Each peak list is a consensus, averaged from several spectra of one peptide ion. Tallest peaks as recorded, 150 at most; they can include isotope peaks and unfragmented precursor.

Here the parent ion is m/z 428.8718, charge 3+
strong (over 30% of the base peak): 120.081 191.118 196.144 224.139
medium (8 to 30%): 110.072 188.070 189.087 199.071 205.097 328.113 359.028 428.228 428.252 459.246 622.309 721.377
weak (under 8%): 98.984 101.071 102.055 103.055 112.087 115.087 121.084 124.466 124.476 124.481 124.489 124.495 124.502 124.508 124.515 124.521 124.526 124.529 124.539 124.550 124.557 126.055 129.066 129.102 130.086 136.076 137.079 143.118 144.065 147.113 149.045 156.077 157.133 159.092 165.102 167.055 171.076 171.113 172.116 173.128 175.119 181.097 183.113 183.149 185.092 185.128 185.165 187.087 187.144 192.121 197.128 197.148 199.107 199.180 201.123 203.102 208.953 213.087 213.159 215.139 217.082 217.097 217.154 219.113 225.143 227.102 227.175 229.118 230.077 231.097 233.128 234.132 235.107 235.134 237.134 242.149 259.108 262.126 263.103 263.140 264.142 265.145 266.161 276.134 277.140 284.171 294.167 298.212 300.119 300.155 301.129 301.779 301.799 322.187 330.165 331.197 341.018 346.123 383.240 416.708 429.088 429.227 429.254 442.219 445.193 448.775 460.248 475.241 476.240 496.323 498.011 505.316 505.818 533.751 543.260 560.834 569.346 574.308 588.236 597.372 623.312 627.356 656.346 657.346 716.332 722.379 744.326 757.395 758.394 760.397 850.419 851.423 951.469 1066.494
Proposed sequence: AFDTEVYHRF
Chance of being right: 0.99
Elemental formula: C60H81N15O17
Monoisotopic mass: 1283.5935 Da
Backbone bonds with an ion: 7 of 9
From protein: 3-isopropylmalate dehydrogenase (leuB, P30125)
Protein positions: 161-170
Organism: Escherichia coli
Residues the ladder does not order: A1-F2, R9-F10
Interpreted peaks: 322.187 [y2] | 459.246 [y3] | 622.309 [y4] | 721.377 [y5] | 850.419 [y6] | 951.469 [y7] | 1066.494 [y8] | 533.751 [y8++] | 219.113 [b2] | 442.219 [y3-NH3] | 416.708 [y6-H2O++] | 191.118 [a2] | 328.113 [int. DTE-H2O] | 330.165 [int. TEV] | 346.123 [int. DTE] | 445.193 [int. DTEV] | 102.055 [Imm-E] | 110.072 [Imm-H] | 112.087 [Imm-R-NH3] | 120.081 [Imm-F] | 136.076 [Imm-Y] | 121.084 [Imm-F M+1] | 137.079 [Imm-Y M+1] | 192.121 [a2 M+1] | 460.248 [y3 M+1] | 623.312 [y4 M+1] | 722.379 [y5 M+1] | 851.423 [y6 M+1]

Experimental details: Material from Escherichia coli was analysed. Method used for fragmentation: HCD.